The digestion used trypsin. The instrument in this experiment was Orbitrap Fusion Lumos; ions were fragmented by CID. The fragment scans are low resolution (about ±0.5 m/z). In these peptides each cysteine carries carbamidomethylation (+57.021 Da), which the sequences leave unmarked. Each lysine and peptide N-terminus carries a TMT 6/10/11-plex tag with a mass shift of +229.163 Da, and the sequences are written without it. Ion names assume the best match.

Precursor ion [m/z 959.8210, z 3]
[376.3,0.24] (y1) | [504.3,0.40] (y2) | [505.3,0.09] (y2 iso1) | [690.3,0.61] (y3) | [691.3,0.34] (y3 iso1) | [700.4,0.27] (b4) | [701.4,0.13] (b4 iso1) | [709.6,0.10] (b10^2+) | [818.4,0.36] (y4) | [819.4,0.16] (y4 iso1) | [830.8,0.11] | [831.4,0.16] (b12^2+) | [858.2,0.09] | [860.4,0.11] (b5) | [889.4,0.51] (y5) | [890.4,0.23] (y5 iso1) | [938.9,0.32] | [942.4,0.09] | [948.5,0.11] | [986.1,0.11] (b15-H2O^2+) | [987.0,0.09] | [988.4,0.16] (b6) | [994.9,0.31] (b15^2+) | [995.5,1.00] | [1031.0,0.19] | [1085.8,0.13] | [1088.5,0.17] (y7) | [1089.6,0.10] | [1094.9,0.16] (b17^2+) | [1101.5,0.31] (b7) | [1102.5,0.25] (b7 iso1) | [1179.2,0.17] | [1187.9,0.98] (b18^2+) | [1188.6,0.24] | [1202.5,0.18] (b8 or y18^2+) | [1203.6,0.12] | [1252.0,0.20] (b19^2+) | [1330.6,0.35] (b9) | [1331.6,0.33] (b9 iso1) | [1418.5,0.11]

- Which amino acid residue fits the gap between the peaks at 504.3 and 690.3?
  Here the gap is 186.0, a match for tryptophan (W) with its residue mass of 186.1.

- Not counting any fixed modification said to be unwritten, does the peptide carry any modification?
  No, nothing to report.

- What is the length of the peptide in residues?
  Peptide length = 20 residues.

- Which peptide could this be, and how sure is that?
  1) DELLCQLTQSNEEQAAQWQK (high, 99%)